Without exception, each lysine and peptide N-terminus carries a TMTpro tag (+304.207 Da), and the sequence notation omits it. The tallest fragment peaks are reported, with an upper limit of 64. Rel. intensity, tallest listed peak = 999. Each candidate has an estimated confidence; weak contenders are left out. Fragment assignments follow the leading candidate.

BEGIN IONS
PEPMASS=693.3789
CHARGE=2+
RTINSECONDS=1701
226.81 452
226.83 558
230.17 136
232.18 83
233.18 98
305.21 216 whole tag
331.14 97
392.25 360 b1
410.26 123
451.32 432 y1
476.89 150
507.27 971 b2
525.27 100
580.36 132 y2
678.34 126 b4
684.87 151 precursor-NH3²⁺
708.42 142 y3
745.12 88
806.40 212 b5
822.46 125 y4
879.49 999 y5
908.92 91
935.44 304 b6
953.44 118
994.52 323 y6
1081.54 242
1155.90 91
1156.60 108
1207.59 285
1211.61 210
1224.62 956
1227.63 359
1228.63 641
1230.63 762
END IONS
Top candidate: SN(+0.98)GNQEK
P(correct): 0.99
PTMs: deamidation on N2; Theoretical neutral mass: 1384.7444 Da; Precursor mass error: -0.8 ppm; Intensity explained: 44%; Observed mass: 1384.743 Da

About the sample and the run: The proteins had been digested by trypsin. The peptides were measured on Orbitrap Fusion Lumos.